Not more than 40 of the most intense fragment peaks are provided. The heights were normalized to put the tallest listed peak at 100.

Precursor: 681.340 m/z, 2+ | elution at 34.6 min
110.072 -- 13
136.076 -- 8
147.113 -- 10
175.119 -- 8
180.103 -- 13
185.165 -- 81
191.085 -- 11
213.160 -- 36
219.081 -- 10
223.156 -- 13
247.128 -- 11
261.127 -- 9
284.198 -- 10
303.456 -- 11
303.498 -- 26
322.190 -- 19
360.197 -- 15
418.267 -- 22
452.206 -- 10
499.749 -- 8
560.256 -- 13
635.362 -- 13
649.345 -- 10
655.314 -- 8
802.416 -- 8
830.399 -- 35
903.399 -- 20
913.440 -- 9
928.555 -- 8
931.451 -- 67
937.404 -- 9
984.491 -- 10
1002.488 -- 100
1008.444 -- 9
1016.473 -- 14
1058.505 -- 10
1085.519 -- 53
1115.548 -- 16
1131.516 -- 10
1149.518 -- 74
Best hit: VLM(ox)ATNRPDTLD
Est. probability: 99%
Theoretical neutral mass: 1360.6657 Da
Matched intensity: 68%
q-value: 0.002
From protein: 26S proteasome regulatory subunit 7 (Rpt1, Q7KMQ0)
Protein positions: 317-328
Observed mass: 1360.665 Da
Fragment annotation: y2 +LD 247.128 | y5 +PDT 560.256 | y7 +NR 830.399 | y8 +T 931.451 | y9 +A 1002.488 | y10 +M(ox) 1149.518 | b2 +VL 213.160 | b3 +M(ox) 360.197 | b7 802.416 | b10 +PDT 1115.548 | y8-H2O 913.440 | y10-CH4SO 1085.519 | y10-H2O 1131.516 | a2 185.165 | parent-CH4SO(2+) 649.345 | internal M(ox)A-CO 191.085 | internal M(ox)A 219.081 | internal LM(ox) 261.127

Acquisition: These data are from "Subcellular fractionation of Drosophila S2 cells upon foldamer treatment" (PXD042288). The origin of the sample is Drosophila melanogaster. Experimental condition: material: cultured cells; medium: Schneider's Drosophila medium; time: 48 h. Digestion was done with trypsin. Spectra were recorded on Q Exactive HF using HCD fragmentation.